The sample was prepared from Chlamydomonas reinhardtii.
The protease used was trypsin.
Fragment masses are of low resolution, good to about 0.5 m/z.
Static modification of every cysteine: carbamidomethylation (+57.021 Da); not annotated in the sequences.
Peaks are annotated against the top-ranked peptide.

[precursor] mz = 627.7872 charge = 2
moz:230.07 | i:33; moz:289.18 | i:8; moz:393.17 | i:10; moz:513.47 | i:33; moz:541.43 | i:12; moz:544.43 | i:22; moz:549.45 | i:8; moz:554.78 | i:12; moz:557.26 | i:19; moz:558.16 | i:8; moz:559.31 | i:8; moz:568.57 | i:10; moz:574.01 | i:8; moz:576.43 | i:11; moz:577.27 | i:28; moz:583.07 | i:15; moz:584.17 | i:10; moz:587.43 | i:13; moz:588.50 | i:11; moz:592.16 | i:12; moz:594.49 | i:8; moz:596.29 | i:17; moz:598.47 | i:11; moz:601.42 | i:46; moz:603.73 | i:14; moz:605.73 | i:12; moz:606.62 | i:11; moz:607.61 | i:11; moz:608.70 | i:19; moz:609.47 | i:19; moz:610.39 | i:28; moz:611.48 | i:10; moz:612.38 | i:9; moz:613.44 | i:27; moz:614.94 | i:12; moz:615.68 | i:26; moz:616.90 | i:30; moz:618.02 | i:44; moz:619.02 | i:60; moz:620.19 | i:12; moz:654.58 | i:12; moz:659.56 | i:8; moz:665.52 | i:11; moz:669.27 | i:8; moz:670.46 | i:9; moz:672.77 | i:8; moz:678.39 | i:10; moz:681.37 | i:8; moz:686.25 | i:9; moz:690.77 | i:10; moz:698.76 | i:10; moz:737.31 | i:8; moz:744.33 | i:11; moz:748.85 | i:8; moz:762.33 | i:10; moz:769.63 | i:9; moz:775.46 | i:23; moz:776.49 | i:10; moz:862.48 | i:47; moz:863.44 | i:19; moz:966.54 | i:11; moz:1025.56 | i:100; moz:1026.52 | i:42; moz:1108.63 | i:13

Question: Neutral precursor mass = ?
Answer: 1253.560 Da, calculated as (m/z − 1.00728) × 2.

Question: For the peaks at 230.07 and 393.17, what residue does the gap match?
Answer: The two peaks differ by 163.10; this matches tyrosine (Y), residue mass 163.06.

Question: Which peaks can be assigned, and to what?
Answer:
230.07: b(2)
289.18: y(3)
393.17: b(3)
513.47: y(9)(2+)
541.43: y(5)
610.39: y(6)-H2O or b(5)-NH3
619.02: parent-H2O(2+)
775.46: y(7)
776.49: y(7) iso1
862.48: y(8)
863.44: y(8) iso1
966.54: b(8)
1025.56: y(9)
1026.52: y(9) iso1
1108.63: b(10)

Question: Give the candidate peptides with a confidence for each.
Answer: TQYSFSHDAAK
Probability correct: 99%

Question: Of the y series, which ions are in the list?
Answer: y3, y5, y7, y8 and y9.